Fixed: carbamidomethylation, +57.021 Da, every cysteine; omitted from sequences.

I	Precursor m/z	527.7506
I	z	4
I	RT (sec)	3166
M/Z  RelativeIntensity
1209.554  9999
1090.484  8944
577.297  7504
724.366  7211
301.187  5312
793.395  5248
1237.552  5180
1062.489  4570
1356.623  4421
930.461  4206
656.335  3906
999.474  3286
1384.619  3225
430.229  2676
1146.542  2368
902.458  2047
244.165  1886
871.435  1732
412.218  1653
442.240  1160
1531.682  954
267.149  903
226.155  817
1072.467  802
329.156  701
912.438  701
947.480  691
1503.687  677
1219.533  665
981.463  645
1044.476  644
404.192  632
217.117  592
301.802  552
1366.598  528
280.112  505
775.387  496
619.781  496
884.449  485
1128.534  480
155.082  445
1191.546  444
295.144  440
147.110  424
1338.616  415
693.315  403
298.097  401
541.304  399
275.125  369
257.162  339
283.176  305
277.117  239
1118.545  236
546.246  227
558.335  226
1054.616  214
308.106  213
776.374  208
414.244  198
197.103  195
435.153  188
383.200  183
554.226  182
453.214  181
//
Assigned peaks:
- y1, 147.110
- y2, 244.165
- y3, 301.187
- y4, 430.229
- y5, 577.297
- y6, 724.366
- y7, 871.435
- b3, 329.156
- b4, 442.240
- b5, 541.304
- b6, 656.335
- b7, 793.395
- b8, 930.461
- b9, 1090.484
- b10, 1237.552
- b11, 1384.619
- b12, 1531.682
- y2-H2O, 226.155
- y3-H2O, 283.176
- y4-H2O, 412.218
- b2-NH3, 197.103
- b7-H2O, 775.387
- b7-NH3, 776.374
- b8-H2O, 912.438
- b9-H2O, 1072.467
- b10-H2O, 1219.533
- b11-H2O, 1366.598
- a4, 414.244
- a8, 902.458
- a9, 1062.489
- a10, 1209.554
- a11, 1356.623
- a12, 1503.687
- int(GP), 155.082
- int(FF-CO), 267.149
- int(HH), 275.125
- int(FE), 277.117
- int(CF-CO), 280.112
- int(FF), 295.144
- int(HC), 298.097
- int(CF), 308.106
- int(HHC), 435.153
Sequence: GRDLVDHHCFFFFEGPK 99%
Chemical formula: C98H134N26O25S; Error: -0.1 ppm; Cleavages seen: 14 of 16; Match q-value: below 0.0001; Species: Sordaria macrospora; Measured neutral mass: 2106.973 Da

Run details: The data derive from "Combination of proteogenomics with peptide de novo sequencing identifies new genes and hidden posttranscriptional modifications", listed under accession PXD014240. Taxonomy: Sordaria macrospora. Experimental condition: strain: R19027 (wild type); genotype: wild type; genome: PRJNA391581; material: mycelium; time: 7 days; medium: BMM liquid medium; method: trypsin digestion, pH 8. The proteins underwent trypsin digestion.